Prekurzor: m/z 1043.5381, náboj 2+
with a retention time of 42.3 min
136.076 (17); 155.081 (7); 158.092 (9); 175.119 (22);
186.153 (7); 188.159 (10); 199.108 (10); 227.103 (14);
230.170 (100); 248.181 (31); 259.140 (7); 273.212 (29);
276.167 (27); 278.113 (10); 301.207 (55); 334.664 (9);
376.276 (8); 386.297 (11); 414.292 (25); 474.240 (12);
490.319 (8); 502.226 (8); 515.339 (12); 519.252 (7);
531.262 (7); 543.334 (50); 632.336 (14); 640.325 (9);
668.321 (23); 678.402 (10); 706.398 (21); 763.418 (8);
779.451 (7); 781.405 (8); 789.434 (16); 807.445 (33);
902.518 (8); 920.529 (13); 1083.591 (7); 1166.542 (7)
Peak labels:
y1 +R: 175.119
y2 +T: 276.167
y4 +NE: 519.252
y5 +L: 632.336
y9: 1166.542
b1 +[TMT6plex]-A: 301.207
b2 +L: 414.292
b3 +E: 543.334
b4 +Y: 706.398
b5 +T: 807.445
b6 +I: 920.529
b7 +Y: 1083.591
y1-NH3: 158.092
y2-NH3: 259.140
y4-NH3: 502.226
b5-H2O: 789.434
b6-H2O: 902.518
a1: 273.212
a2: 386.297
a3: 515.339
a4: 678.402
a5: 779.451
YN internal: 278.113
Y immonium: 136.076
tag ion: 230.170
Call: [TMT6plex]-ALEYTIYNQELNETR - 99%
Formula: C89[13C]4H145N22[15N]O31; Precursor error: +1.7 ppm; Bonds covered: 11 of 14

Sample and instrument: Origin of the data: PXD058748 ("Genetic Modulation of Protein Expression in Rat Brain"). This one is from Rattus norvegicus. The sample: material: whole brain. Protein digestion was performed with trypsin. Fragmentation: HCD; instrument: Orbitrap Fusion.